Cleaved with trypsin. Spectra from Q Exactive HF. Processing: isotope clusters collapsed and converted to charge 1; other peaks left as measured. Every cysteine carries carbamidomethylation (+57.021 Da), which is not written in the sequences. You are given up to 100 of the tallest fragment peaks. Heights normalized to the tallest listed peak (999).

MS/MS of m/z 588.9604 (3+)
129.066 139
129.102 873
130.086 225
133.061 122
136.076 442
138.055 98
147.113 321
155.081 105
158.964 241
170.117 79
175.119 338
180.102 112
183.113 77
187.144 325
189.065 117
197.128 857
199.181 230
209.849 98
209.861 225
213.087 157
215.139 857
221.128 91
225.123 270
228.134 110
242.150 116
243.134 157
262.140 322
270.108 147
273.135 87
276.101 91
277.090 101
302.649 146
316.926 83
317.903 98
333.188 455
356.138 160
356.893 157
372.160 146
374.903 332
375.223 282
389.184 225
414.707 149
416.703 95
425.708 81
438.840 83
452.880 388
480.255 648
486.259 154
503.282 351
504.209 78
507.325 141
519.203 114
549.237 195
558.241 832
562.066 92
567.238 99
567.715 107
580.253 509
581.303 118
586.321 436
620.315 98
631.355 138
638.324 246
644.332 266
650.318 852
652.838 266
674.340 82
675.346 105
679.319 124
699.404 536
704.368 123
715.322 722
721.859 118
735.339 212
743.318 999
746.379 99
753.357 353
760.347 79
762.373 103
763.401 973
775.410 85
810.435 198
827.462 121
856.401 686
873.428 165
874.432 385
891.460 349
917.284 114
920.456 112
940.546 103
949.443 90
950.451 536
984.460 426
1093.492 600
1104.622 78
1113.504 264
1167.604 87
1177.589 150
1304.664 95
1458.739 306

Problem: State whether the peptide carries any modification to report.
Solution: Yes (oxidation on M4 and oxidation on M10).

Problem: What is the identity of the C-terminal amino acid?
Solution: Lysine, symbol K.

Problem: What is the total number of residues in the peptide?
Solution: Number of residues: 14.

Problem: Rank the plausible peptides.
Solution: ELAM[+15.9949]HYLQLM[+15.9949]QLDK, probability 99%

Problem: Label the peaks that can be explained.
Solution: {"y1": 147.11, "y2": 262.14, "y3": 375.22, "y4": 503.28, "y5": 650.32, "y6": 763.40, "y7": 891.46, "y9": 1167.60, "y10": 1304.66, "y10^2+": 652.84, "b2": 243.13, "y1-H2O": 129.10, "y1-NH3": 130.09, "y4-NH3": 486.26, "y5-CH4SO": 586.32, "y6-CH4SO": 699.40, "y6-NH3": 746.38, "y7-CH4SO": 827.46, "y7-NH3": 874.43, "y8-CH4SO": 940.55, "y12-CH4SO": 1458.74, "y12-NH3^2+": 753.36, "b2-H2O": 225.12, "b5-H2O": 580.25, "b6-H2O": 743.32, "b6-H2O^2+": 372.16, "b7-H2O": 856.40, "b8-H2O": 984.46, "a2": 215.14, "internal AM[+15.9949]H": 356.14, "internal QLM[+15.9949]": 389.18, "internal M[+15.9949]QLD": 504.21, "internal AM[+15.9949]HY": 519.20, "immonium Y": 136.08}

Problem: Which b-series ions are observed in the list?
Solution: b2.

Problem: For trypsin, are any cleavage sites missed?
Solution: Zero missed sites.